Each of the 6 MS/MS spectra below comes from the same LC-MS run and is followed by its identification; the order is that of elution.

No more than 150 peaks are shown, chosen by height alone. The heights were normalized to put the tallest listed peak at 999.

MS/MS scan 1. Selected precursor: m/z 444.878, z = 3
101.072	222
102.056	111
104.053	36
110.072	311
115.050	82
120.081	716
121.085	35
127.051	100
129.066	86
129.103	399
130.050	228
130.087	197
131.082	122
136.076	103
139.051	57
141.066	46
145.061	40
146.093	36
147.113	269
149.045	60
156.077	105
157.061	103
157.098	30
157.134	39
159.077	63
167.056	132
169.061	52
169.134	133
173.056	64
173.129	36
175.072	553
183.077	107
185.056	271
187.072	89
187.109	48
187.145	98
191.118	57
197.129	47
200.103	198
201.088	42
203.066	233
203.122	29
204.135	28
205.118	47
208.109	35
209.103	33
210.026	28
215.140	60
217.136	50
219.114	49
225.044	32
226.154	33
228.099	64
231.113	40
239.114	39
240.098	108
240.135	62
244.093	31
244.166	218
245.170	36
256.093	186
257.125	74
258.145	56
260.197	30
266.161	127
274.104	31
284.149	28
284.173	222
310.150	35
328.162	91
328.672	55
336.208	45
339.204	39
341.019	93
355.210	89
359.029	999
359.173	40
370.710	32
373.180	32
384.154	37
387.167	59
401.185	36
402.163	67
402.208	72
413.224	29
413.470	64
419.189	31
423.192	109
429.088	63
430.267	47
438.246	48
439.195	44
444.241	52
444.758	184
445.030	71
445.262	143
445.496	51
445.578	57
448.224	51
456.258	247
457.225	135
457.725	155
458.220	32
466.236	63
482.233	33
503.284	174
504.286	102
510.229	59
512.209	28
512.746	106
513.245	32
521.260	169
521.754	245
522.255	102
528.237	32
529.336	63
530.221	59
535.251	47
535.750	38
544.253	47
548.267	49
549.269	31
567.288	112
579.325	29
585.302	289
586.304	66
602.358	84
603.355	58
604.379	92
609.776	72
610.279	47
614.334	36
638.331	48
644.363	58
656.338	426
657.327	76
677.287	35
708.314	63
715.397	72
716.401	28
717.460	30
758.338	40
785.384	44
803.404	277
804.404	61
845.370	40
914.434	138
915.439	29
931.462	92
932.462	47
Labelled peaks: 147.113 y1, 284.173 y2, 355.210 y3, 456.258 y4, 585.302 y5, 656.338 y6, 328.672 y6²⁺, 803.404 y7, 402.208 y7²⁺, 931.462 y8, 466.236 y8²⁺, 203.066 b2, 274.104 b3, 402.163 b4, 530.221 b5, 677.287 b6, 129.103 y1-H2O, 130.087 y1-NH3, 266.161 y2-H2O, 438.246 y4-H2O, 567.288 y5-H2O, 284.149 y5-H2O²⁺, 638.331 y6-H2O, 914.434 y8-NH3, 457.725 y8-NH3²⁺, 521.260 y9-H2O²⁺, 521.754 y9-NH3²⁺, 185.056 b2-H2O, 256.093 b3-H2O, 384.154 b4-H2O, 512.209 b5-H2O, 175.072 a2, 131.082 internal SA-CO, 141.066 internal SA-H2O, 159.077 internal SA, 183.077 internal AE-H2O, 191.118 internal FA-CO, 200.103 internal AQ, 201.088 internal AE, 209.103 internal AH, 219.114 internal FA, 257.125 internal QQ, 310.150 internal TAH, 328.162 internal AQQ, 439.195 internal ETAH, 101.072 imm(Q), 102.056 imm(E), 110.072 imm(H), 120.081 imm(F), 121.085 imm(F) isotope, 522.255 y9-NH3²⁺ isotope, 586.304 y5 isotope, 804.404 y7 isotope, 915.439 y8-NH3 isotope, 932.462 y8 isotope
Possible sequences:
- N(+0.98)SAQQFAETAHK [98%]

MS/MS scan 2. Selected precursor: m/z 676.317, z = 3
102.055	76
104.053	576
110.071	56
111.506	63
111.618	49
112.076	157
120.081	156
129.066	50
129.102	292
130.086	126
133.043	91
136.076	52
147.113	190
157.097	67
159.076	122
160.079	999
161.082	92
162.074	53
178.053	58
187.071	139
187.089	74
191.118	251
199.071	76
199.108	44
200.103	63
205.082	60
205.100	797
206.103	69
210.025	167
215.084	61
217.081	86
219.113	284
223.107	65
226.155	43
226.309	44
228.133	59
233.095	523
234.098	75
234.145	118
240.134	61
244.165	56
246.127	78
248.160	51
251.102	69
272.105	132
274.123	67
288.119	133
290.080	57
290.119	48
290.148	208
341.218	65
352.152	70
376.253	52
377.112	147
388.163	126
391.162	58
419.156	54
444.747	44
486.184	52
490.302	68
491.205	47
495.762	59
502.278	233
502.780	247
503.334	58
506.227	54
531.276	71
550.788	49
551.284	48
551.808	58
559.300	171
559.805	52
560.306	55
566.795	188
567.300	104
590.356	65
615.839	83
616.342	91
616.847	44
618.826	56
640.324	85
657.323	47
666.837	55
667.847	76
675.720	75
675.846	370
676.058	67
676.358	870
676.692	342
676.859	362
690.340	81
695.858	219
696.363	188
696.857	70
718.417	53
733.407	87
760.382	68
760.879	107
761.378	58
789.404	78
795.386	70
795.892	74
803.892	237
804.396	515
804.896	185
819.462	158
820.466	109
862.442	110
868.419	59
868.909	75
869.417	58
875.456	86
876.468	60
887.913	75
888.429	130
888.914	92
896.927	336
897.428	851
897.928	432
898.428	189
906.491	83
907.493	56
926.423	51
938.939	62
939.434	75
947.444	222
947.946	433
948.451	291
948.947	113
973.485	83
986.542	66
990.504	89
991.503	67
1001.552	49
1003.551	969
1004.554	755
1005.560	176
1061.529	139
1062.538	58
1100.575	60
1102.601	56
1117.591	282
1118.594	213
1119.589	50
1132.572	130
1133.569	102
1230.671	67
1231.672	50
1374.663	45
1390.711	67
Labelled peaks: 147.113 y1, 234.145 y2, 503.334 y4, 590.356 y5, 718.417 y6, 819.462 y7, 906.491 y8, 1003.551 y9, 502.278 y9²⁺, 1117.591 y10, 559.300 y10²⁺, 1230.671 y11, 615.839 y11²⁺, 1390.711 y12, 695.858 y12²⁺, 760.382 y13²⁺, 803.892 y14²⁺, 868.419 y15²⁺, 896.927 y16²⁺, 947.444 y17²⁺, 233.095 b2, 290.119 b3, 419.156 b4, 129.102 y1-H2O, 130.086 y1-NH3, 444.747 y8-H2O²⁺, 986.542 y9-NH3, 1100.575 y10-NH3, 550.788 y10-NH3²⁺, 795.386 y14-NH3²⁺, 887.913 y16-H2O²⁺, 888.429 y16-NH3²⁺, 938.939 y17-NH3²⁺, 215.084 b2-H2O, 272.105 b3-H2O, 205.100 a2, 391.162 a4, 159.076 internal TG, 187.071 internal GE, 199.071 internal ES-H2O, 217.081 internal ES, 228.133 internal LN, 246.127 internal C(+57.02)L-CO, 274.123 internal C(+57.02)L, 288.119 internal TGE, 290.080 internal EC(+57.02), 377.112 internal SEC(+57.02), 388.163 internal C(+57.02)LN, 102.055 imm(E), 104.053 imm(M), 133.043 imm(C(cam)), 206.103 a2 isotope, 234.098 b2 isotope, 502.780 y9²⁺ isotope, 551.284 y10-NH3²⁺ isotope, 559.805 y10²⁺ isotope, 560.306 y10²⁺ 2nd isotope, 616.342 y11²⁺ isotope, 616.847 y11²⁺ 2nd isotope, 696.363 y12²⁺ isotope, 760.879 y13²⁺ isotope, 761.378 y13²⁺ 2nd isotope, 795.892 y14-NH3²⁺ isotope, 804.396 y14²⁺ isotope, 804.896 y14²⁺ 2nd isotope, 820.466 y7 isotope, 897.428 y16²⁺ isotope, 897.928 y16²⁺ 2nd isotope, 898.428 y16²⁺ 3rd isotope, 907.493 y8 isotope, 939.434 y17-NH3²⁺ isotope, 947.946 y17²⁺ isotope, 948.451 y17²⁺ 2nd isotope, 948.947 y17²⁺ 3rd isotope, 1004.554 y9 isotope, 1005.560 y9 2nd isotope, 1118.594 y10 isotope, 1119.589 y10 2nd isotope, 1231.672 y11 isotope
Possible sequences:
- MTGESEC(+57.02)LNPSTQSRISK at M+2 [99%]

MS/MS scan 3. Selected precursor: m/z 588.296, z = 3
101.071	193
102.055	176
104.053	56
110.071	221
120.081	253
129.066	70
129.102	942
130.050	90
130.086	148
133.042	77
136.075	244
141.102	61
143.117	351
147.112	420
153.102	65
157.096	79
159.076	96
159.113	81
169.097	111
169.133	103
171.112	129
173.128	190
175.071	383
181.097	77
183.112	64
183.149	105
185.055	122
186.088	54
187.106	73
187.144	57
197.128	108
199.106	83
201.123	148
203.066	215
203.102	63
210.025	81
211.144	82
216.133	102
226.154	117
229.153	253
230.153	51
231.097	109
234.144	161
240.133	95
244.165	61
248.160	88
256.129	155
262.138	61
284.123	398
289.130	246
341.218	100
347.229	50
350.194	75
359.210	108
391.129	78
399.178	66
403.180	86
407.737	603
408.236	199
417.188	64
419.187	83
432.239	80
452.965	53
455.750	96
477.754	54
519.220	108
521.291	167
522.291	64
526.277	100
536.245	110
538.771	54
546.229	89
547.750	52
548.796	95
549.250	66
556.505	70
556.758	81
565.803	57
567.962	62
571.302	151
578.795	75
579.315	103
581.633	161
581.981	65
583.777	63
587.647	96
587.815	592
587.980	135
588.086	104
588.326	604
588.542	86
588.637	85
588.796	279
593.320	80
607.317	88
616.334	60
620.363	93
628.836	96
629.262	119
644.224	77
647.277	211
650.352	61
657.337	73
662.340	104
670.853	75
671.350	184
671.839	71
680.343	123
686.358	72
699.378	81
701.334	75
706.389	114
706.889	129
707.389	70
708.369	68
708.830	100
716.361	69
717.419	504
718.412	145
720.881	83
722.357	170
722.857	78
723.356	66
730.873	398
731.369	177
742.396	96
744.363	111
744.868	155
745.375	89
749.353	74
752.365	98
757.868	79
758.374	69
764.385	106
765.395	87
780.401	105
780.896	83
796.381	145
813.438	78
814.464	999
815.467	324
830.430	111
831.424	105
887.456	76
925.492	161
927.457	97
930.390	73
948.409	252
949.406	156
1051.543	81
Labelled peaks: 147.112 y1, 234.144 y2, 347.229 y3, 521.291 y5, 620.363 y6, 717.419 y7, 359.210 y7²⁺, 814.464 y8, 407.737 y8²⁺, 680.343 y12²⁺, 730.873 y13²⁺, 780.401 y14²⁺, 203.066 b2, 403.180 b4, 948.409 b8, 129.102 y1-H2O, 130.086 y1-NH3, 216.133 y2-H2O, 925.492 y9-NH3, 607.317 y11-NH3²⁺, 671.839 y12-NH3²⁺, 722.357 y13-NH3²⁺, 185.055 b2-H2O, 284.123 b3-H2O, 930.390 b8-H2O, 175.071 a2, 391.129 internal TEC(+57.02), 417.188 internal C(+57.02)KQ, 519.220 internal TEC(+57.02)K, 546.229 internal EC(+57.02)KQ, 101.071 imm(Q), 102.055 imm(E), 133.042 imm(C(cam)), 408.236 y8²⁺ isotope, 522.291 y5 isotope, 722.857 y13-NH3²⁺ isotope, 723.356 y13-NH3²⁺ 2nd isotope, 731.369 y13²⁺ isotope, 780.896 y14²⁺ isotope, 815.467 y8 isotope, 949.406 b8 isotope
Possible sequences:
- DSVTEC(+57.02)KQPPVSSLSK at M+1 [99%]

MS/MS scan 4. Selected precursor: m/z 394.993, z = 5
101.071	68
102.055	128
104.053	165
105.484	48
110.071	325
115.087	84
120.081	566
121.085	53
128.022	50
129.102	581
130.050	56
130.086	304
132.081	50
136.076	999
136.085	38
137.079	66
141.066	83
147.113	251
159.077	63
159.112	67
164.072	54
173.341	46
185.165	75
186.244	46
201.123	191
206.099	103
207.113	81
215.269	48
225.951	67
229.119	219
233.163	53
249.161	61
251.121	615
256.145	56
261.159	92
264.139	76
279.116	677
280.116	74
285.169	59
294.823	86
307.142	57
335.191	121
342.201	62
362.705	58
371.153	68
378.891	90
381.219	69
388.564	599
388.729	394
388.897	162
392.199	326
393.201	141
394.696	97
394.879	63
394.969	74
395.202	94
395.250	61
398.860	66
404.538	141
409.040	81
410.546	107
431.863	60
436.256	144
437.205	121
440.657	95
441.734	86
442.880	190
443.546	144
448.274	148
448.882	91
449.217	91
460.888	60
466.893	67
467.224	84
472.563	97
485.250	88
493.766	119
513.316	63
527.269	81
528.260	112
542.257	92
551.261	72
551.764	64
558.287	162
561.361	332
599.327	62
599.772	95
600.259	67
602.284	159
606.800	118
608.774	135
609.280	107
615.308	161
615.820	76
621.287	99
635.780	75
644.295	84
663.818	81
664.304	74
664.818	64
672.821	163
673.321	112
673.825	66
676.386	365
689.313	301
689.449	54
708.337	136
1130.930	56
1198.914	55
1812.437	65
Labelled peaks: 147.113 y1, 436.256 y7²⁺, 493.766 y8²⁺, 558.287 y9²⁺, 615.308 y10²⁺, 410.546 y10³⁺, 672.821 y11²⁺, 448.882 y11³⁺, 708.337 y12²⁺, 472.563 y12³⁺, 279.116 b2, 392.199 b3, 129.102 y1-H2O, 130.086 y1-NH3, 485.250 y8-NH3²⁺, 606.800 y10-NH3²⁺, 663.818 y11-H2O²⁺, 664.304 y11-NH3²⁺, 251.121 a2, 233.163 internal FL-CO, 261.159 internal FL, 102.055 imm(E), 104.053 imm(M), 110.071 imm(H), 120.081 imm(F), 136.076 imm(Y), 121.085 imm(F) isotope, 137.079 imm(Y) isotope, 393.201 b3 isotope, 449.217 y11³⁺ isotope, 673.321 y11²⁺ isotope, 673.825 y11²⁺ 2nd isotope
Possible sequences:
- MFLYADNEDRAGRFHK at M+1 [99%]

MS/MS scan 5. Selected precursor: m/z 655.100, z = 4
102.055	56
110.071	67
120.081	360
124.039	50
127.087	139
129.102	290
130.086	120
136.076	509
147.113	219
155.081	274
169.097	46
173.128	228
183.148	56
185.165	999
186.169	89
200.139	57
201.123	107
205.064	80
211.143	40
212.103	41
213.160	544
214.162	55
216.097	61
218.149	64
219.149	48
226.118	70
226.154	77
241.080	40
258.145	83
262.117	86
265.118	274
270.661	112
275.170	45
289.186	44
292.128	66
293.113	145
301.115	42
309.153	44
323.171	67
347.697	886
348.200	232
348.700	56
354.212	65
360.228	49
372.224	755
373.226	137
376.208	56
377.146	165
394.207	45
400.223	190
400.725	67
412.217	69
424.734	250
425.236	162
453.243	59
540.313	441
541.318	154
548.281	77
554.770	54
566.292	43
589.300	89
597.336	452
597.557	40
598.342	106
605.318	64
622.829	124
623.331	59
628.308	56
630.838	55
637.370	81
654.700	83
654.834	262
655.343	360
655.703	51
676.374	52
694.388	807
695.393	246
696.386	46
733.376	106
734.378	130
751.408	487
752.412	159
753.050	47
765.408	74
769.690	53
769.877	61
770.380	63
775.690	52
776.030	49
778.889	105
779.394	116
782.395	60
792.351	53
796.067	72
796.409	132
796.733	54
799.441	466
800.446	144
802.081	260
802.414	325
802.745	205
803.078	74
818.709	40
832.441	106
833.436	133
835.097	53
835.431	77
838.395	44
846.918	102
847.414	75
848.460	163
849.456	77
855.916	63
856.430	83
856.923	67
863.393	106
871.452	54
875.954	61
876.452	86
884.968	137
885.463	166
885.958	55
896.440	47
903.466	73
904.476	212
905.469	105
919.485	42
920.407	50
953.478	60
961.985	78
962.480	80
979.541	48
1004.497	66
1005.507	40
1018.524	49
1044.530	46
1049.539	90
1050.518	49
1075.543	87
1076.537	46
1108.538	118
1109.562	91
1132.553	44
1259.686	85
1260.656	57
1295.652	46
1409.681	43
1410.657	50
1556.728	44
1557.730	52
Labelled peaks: 147.113 y1, 218.149 y2, 275.170 y3, 372.224 y4, 540.313 y6, 270.661 y6²⁺, 597.336 y7, 694.388 y8, 347.697 y8²⁺, 751.408 y9, 376.208 y9²⁺, 848.460 y10, 424.734 y10²⁺, 453.243 y11²⁺, 1049.539 y13, 1259.686 y15, 871.452 y20²⁺, 753.050 y25³⁺, 802.081 y26³⁺, 835.097 y27³⁺, 213.160 b2, 360.228 b3, 589.300 b5, 1004.497 b9, 1075.543 b10, 1132.553 b11, 884.968 b18²⁺, 129.102 y1-H2O, 130.086 y1-NH3, 200.139 y2-H2O, 201.123 y2-NH3, 258.145 y3-NH3, 354.212 y4-H2O, 734.378 y9-NH3, 875.954 b18-H2O²⁺, 876.452 b18-NH3²⁺, 953.478 b20-NH3²⁺, 185.165 a2, 127.087 internal GP-CO, 155.081 internal GP, 169.097 internal PA, 183.148 internal PL-CO, 211.143 internal PL, 212.103 internal GPG, 226.118 internal AGP, 226.154 internal PK, 262.117 internal FN, 301.115 internal NDA, 309.153 internal GPGP, 323.171 internal PGPA, 377.146 internal FND, 394.207 internal PAPGA, 412.217 internal PLGSG, 102.055 imm(E), 120.081 imm(F), 186.169 a2 isotope, 214.162 b2 isotope, 348.200 y8²⁺ isotope, 348.700 y8²⁺ 2nd isotope, 373.226 y4 isotope, 425.236 y10²⁺ isotope, 541.318 y6 isotope, 598.342 y7 isotope, 695.393 y8 isotope, 752.412 y9 isotope, 802.414 y26³⁺ isotope, 802.745 y26³⁺ 2nd isotope, 803.078 y26³⁺ 3rd isotope, 835.431 y27³⁺ isotope, 849.456 y10 isotope, 885.463 b18²⁺ isotope, 885.958 b18²⁺ 2nd isotope, 1005.507 b9 isotope
Possible sequences:
- IVFNDASKEAGPKPLGSGPGPGPAPGAK at M+1 [99%]

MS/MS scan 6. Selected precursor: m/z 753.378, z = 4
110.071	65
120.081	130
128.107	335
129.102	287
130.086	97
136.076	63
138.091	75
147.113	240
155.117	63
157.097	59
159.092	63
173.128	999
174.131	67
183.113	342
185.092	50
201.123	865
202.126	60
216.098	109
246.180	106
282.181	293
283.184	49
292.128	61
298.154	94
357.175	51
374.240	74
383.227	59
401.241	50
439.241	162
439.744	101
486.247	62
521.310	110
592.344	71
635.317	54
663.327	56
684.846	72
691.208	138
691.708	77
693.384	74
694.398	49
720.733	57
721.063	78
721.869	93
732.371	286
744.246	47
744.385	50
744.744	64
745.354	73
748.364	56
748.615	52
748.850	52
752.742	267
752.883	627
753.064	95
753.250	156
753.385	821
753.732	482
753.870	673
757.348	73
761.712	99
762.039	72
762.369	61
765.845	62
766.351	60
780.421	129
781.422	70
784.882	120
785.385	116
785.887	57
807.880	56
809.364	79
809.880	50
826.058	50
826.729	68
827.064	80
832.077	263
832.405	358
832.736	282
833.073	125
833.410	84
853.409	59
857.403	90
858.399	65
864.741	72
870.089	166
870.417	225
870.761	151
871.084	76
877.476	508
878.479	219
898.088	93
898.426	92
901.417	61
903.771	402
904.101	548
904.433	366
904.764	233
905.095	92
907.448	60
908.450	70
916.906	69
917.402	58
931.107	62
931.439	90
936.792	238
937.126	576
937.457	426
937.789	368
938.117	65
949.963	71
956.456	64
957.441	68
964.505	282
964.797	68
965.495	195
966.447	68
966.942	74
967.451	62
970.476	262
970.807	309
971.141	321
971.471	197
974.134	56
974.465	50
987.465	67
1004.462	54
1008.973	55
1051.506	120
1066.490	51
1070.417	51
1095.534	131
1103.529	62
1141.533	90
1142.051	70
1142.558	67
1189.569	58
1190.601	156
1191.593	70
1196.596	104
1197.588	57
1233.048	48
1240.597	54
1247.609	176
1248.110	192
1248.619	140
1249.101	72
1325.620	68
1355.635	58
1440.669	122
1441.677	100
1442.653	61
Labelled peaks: 147.113 y1, 246.180 y2, 374.240 y3, 521.310 y4, 592.344 y5, 693.384 y6, 780.421 y7, 877.476 y8, 439.241 y8²⁺, 964.505 y9, 1095.534 y10, 1196.596 y11, 1325.620 y12, 663.327 y12²⁺, 1440.669 y13, 784.882 y14²⁺, 853.409 y15²⁺, 1247.609 y22²⁺, 832.077 y22³⁺, 870.089 y23³⁺, 903.771 y24³⁺, 936.792 y25³⁺, 970.476 y26³⁺, 201.123 b2, 401.241 b4, 1066.490 b19²⁺, 129.102 y1-H2O, 130.086 y1-NH3, 183.113 b2-H2O, 282.181 b3-H2O, 383.227 b4-H2O, 173.128 a2, 748.364 prec-H2O⁴⁺, 748.615 prec-NH3⁴⁺, 157.097 internal SP-CO, 185.092 internal SP, 216.098 internal TN, 357.175 internal PSTA, 110.071 imm(H), 120.081 imm(F), 136.076 imm(Y), 174.131 a2 isotope, 202.126 b2 isotope, 283.184 b3-H2O isotope, 439.744 y8²⁺ isotope, 781.422 y7 isotope, 785.385 y14²⁺ isotope, 785.887 y14²⁺ 2nd isotope, 832.405 y22³⁺ isotope, 832.736 y22³⁺ 2nd isotope, 833.073 y22³⁺ 3rd isotope, 870.417 y23³⁺ isotope, 878.479 y8 isotope, 904.101 y24³⁺ isotope, 904.433 y24³⁺ 2nd isotope, 904.764 y24³⁺ 3rd isotope, 937.126 y25³⁺ isotope, 937.457 y25³⁺ 2nd isotope, 937.789 y25³⁺ 3rd isotope, 970.807 y26³⁺ isotope, 971.141 y26³⁺ 2nd isotope, 971.471 y26³⁺ 3rd isotope, 1248.110 y22²⁺ isotope, 1248.619 y22²⁺ 2nd isotope, 1441.677 y13 isotope
Possible sequences:
- VTVTNPDTGRYVHKDETMSPSTAFQVK at M+2 [95%]

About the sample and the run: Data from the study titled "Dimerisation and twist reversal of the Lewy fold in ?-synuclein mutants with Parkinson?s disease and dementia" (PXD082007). Sample: Homo sapiens. Sample conditions: material: brain; extract: sarkosyl-insoluble fraction; clinical group: Parkinson's disease; method: label-free LC-MS/MS, Q Exactive Plus. The proteins underwent trypsin digestion. For these spectra the fragmentation method was HCD.